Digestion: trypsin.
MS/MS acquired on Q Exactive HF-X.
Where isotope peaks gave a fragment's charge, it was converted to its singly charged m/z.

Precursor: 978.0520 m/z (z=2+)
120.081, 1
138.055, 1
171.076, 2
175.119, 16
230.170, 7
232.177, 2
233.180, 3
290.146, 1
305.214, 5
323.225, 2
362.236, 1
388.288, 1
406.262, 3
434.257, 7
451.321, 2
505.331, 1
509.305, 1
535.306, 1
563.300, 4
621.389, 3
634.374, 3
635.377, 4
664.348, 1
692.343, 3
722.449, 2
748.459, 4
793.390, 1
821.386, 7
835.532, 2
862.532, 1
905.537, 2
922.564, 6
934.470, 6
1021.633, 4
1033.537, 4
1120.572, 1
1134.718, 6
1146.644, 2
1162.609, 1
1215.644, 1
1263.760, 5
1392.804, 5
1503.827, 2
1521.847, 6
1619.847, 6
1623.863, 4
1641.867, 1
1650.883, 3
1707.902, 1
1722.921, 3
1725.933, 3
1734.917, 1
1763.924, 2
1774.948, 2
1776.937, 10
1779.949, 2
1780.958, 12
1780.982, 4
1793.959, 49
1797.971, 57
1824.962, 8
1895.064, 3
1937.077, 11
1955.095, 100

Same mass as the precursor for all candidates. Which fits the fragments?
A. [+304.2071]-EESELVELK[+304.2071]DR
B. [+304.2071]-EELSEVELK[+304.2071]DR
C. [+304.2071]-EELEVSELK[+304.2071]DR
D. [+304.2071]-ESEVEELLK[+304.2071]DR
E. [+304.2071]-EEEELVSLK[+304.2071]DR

Option E, [+304.2071]-EEEELVSLK[+304.2071]DR.

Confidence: 0.99
Ions assigned: 1955.10 = parent, 175.12 = y1, 434.26 = b1, 821.39 = b4, 922.56 = y5, 1521.85 = y10, 1134.72 = y7, 934.47 = b5, 1263.76 = y8, 1392.80 = y9, 305.21 = cleaved tag, 1021.63 = y6, 1033.54 = b6, 1780.98 = b10, 563.30 = b2, 692.34 = b3, 406.26 = a1, 1503.83 = y10-H2O, 835.53 = y4, 905.54 = y5-NH3, 722.45 = y3, 290.15 = y2, 1120.57 = b7, 1215.64 = b8-H2O, 793.39 = a4, 535.31 = a2, 664.35 = a3